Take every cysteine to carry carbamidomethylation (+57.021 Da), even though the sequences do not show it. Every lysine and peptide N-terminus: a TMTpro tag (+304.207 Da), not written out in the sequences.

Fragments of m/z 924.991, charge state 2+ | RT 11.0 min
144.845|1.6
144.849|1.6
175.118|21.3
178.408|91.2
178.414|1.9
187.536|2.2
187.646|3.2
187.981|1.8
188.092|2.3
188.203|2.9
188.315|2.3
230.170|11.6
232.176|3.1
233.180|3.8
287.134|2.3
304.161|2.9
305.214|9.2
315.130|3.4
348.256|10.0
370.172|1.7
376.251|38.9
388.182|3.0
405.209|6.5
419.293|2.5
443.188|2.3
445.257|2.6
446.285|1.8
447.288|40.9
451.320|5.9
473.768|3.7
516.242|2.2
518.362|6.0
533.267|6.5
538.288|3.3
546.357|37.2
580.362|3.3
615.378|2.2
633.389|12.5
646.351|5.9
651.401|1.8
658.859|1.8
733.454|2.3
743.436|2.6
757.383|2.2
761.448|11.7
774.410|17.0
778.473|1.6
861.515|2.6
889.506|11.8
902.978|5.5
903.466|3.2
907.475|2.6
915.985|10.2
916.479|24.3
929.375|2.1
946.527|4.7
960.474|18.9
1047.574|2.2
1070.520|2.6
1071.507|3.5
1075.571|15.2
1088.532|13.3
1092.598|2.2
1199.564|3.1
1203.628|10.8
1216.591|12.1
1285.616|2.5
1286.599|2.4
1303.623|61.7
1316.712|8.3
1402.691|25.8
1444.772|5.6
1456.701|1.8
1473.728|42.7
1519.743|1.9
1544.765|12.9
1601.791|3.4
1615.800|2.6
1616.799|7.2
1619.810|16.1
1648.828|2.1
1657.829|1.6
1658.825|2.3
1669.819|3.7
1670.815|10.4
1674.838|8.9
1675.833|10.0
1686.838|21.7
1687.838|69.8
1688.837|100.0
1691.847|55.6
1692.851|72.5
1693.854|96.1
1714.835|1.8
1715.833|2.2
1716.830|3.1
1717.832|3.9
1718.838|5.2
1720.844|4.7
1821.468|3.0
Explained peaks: {"175.12": "y1", "304.16": "y2", "405.21": "y3", "533.27": "y4", "646.35": "y5", "774.41": "y6", "960.47": "y8", "1088.53": "y9", "1216.59": "y10", "1303.62": "y11", "1402.69": "y12", "1473.73": "y13", "376.25": "b1", "447.29": "b2", "546.36": "b3", "633.39": "b4", "761.45": "b5", "889.51": "b6", "946.53": "b7", "1075.57": "b8", "1203.63": "b9", "1316.71": "b10", "1444.77": "b11", "287.13": "y2-17", "388.18": "y3-17", "516.24": "y4-17", "757.38": "y6-17", "1070.52": "y9-18", "1071.51": "y9-17", "1199.56": "y10-17", "1285.62": "y11-18", "1286.60": "y11-17", "1456.70": "y13-17", "615.38": "b4-18", "743.44": "b5-18", "1657.83": "b13-17", "348.26": "a1", "419.29": "a2", "518.36": "a3", "733.45": "a5", "861.52": "a6", "1047.57": "a8", "915.99": "precursor-18^2+", "916.48": "precursor-17^2+", "315.13": "QGE internal", "443.19": "QQGE internal", "305.21": "cleaved tag", "1658.83": "b13-17 isotope"}
Rank 1: AAVSQQGEQLQTER
ID confidence: 0.99
Other possibilities: none
PTMs: only the fixed ones
Molecular formula: C70[13C]7H130N22[15N]2O28
Monoisotopic mass: 1847.9662 Da
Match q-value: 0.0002
Species: Homo sapiens
Precursor neutral mass: 1847.967 Da

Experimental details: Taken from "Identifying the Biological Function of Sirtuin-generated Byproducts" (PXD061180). The analysed material came from Homo sapiens. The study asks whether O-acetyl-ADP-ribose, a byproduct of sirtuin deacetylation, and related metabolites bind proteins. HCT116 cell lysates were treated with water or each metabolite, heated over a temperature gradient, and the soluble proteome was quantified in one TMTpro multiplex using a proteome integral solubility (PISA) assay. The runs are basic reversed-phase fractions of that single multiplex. Experimental condition: strain: HCT116; material: cell lysate; extract: soluble fraction after 48-58 °C heat gradient; multiplexed treatments: water control, O-acetyl-ADP-ribose, ADP-ribose, nicotinamide, NAD, AMP (1 mM each). Digest: trypsin. Instrument: Orbitrap Fusion Lumos (fragmentation by HCD).